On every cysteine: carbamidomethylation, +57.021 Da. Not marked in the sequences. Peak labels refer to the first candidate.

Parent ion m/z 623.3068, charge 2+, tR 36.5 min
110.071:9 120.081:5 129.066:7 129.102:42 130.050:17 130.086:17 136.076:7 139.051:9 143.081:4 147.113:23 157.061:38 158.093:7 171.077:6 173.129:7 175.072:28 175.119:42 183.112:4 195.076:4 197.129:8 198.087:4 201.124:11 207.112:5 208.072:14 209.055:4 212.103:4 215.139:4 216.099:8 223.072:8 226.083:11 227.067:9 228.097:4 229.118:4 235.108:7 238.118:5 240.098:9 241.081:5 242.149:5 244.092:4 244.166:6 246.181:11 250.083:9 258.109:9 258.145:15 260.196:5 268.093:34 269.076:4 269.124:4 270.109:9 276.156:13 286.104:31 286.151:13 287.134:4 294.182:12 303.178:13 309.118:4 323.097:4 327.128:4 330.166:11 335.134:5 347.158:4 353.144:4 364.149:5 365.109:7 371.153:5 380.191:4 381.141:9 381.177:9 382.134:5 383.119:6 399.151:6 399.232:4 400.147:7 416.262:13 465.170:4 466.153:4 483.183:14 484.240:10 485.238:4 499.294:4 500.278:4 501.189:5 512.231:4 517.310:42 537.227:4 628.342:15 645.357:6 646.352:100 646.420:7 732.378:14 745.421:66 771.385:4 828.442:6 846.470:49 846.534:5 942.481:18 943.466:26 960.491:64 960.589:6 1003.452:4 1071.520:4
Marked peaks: y(1) (175.119), y(2) (303.178), y(3) (416.262), y(4) (517.310), y(5) (646.352), y(6) (745.421), y(7) (846.470), b(2) (286.104), b(3) (400.147), y(1)-NH3 (158.093), y(2)-NH3 (286.151), y(3)-NH3 (399.232), y(4)-NH3 (500.278), y(5)-H2O (628.342), b(2)-H2O (268.093), b(2)-NH3 (269.076), b(3)-H2O (382.134), b(3)-NH3 (383.119), b(4)-H2O (483.183), a(1) (130.050), a(2) (258.109), internal TV-CO (173.129), internal TV-H2O (183.112), internal TL-H2O (197.129), internal NT-H2O (198.087), internal TV (201.124), internal TL (215.139), internal NT (216.099), internal VE (229.118), internal LQ (242.149), internal TVE (330.166)
Likeliest peptide: [+42.0106]-DQNTVETLQR
Est. probability: 99%
PTMs: acetylation on the N-terminus
Chemical formula: C50H84N16O21
Theoretical neutral mass: 1244.5997 Da
Precursor error: -0.5 ppm
Measured neutral mass: 1244.599 Da
Residues whose order the peaks leave open: D1-Q2

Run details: organism=Homo sapiens. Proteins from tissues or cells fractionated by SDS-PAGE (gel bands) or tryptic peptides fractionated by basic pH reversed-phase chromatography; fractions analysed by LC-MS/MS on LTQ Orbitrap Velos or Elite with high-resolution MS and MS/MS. Conditions of this sample: clinical group: histologically normal; time: adult; material: retina; extract: SDS-PAGE gel protein fractionation; method: gel fractionation, LTQ Orbitrap Elite; fraction: 03. Cleaved with trypsin. Peptides were fragmented with HCD.